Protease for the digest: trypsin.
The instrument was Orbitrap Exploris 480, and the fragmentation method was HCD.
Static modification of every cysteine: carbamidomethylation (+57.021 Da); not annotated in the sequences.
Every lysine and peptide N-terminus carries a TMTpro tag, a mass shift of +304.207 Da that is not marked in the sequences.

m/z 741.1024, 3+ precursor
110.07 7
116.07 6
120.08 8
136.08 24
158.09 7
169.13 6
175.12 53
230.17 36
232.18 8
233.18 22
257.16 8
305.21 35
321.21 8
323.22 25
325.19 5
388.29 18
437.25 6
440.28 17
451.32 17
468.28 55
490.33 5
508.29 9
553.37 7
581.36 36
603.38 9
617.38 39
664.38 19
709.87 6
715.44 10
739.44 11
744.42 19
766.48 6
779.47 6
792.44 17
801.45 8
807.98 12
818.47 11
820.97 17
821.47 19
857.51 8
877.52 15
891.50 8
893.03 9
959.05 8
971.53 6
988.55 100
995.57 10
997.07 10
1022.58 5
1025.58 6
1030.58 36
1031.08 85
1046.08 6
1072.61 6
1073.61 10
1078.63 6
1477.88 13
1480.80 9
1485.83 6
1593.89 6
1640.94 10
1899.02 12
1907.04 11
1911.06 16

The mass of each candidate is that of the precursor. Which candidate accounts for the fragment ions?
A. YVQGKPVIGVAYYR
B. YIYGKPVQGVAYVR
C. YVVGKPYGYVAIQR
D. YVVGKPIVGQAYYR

Chosen: B (YIYGKPVQGVAYVR).

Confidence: confident
Matched peaks: [(136.08, "imm Y"), (158.09, "y1-NH3"), (175.12, "y1"), (257.16, "y2-NH3"), (305.21, "whole tag"), (325.19, "PVQ internal"), (437.25, "y3"), (440.28, "a1"), (468.28, "b1"), (490.33, "GK internal"), (508.29, "y4"), (553.37, "a2"), (581.36, "b2"), (617.38, "b5^2+"), (664.38, "y6"), (715.44, "b7^2+"), (739.44, "y11^2+"), (744.42, "b3"), (766.48, "IYGK internal"), (779.47, "b8^2+"), (792.44, "y7"), (801.45, "b4"), (807.98, "b9^2+"), (820.97, "y12^2+"), (821.47, "y12^2+ isotope"), (857.51, "b10^2+"), (877.52, "y13^2+"), (891.50, "y8"), (893.03, "b11^2+"), (971.53, "y9-NH3"), (988.55, "y9"), (1477.88, "y11"), (1640.94, "y12")]